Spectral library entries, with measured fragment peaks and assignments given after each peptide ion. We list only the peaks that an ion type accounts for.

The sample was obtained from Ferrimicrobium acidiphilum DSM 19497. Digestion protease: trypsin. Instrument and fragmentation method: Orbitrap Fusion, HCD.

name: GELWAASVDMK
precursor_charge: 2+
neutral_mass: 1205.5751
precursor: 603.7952
peak_list:
  - [159.09, 41.3, "immonium W"]
  - [187.07, 32.4, "b2"]
  - [278.15, 19.5, "y2"]
  - [650.32, 56.3, "y6"]
  - [721.36, 100.0, "y7"]
  - [907.43, 71.7, "y8"]
Posterior probability: 0.99

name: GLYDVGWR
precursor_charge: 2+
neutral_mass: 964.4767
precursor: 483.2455
peak_list:
  - [136.08, 48.4, "immonium Y"]
  - [143.12, 62.1, "a2"]
  - [159.09, 2.8, "immonium W"]
  - [171.11, 16.7, "b2"]
  - [175.12, 6.4, "y1"]
  - [244.11, 1.2, "int GW"]
  - [251.10, 4.4, "int YD-CO"]
  - [272.12, 1.8, "int DVG"]
  - [279.10, 14.9, "int YD"]
  - [334.18, 2.8, "b3"]
  - [344.17, 1.3, "y2-NH3"]
  - [361.20, 4.7, "y2"]
  - [378.17, 1.4, "int YDV"]
  - [389.68, 2.3, "y6-NH3++"]
  - [398.19, 7.4, "y6++"]
  - [401.19, 2.1, "y3-NH3"]
  - [418.22, 37.4, "y3"]
  - [435.18, 1.7, "int YDVG"]
  - [449.20, 3.6, "b4"]
  - [474.24, 5.2, "prec-H2O++"]
  - [517.29, 59.5, "y4"]
  - [548.27, 1.2, "b5"]
  - [632.31, 72.8, "y5"]
  - [777.37, 2.6, "y6-H2O"]
  - [778.35, 1.4, "y6-NH3"]
  - [795.38, 100.0, "y6"]
Posterior probability: 0.99

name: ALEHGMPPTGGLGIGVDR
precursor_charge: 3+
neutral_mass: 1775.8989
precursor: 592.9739
peak_list:
  - [175.12, 8.7, "y1"]
  - [290.14, 3.0, "y2"]
  - [368.67, 7.2, "b7++"]
  - [389.21, 3.9, "y3"]
  - [417.20, 3.2, "b8++"]
  - [446.24, 65.9, "y4"]
  - [451.23, 3.2, "b4"]
  - [487.23, 5.6, "b10-H2O++"]
  - [508.25, 7.1, "b5"]
  - [524.75, 12.1, "b11++"]
  - [559.32, 18.3, "y5"]
  - [560.81, 16.0, "y12-H2O++"]
  - [569.81, 16.4, "y12++"]
  - [572.29, 4.4, "b12-H2O++"]
  - [581.29, 7.3, "b12++"]
  - [586.97, 18.1, "prec-H2O+++"]
  - [587.30, 25.8, "prec-H2O+++ isotope"]
  - [600.80, 6.5, "b13-H2O++"]
  - [601.30, 6.6, "b13-H2O++ isotope"]
  - [609.80, 8.2, "b13++"]
  - [611.30, 7.5, "a6"]
  - [616.34, 100.0, "y6"]
  - [639.29, 49.7, "b6"]
  - [729.43, 6.9, "y7"]
  - [736.34, 8.5, "b7"]
  - [786.45, 12.7, "y8"]
  - [843.47, 25.6, "y9"]
  - [934.45, 4.9, "b9"]
  - [944.52, 12.2, "y10"]
  - [991.46, 3.6, "b10"]
  - [1030.48, 6.1, "b11-H2O"]
  - [1041.57, 5.2, "y11"]
  - [1048.49, 41.6, "b11"]
  - [1120.60, 3.3, "y12-H2O"]
  - [1161.57, 3.5, "b12"]
  - [1218.60, 11.3, "b13"]
Posterior probability: 0.99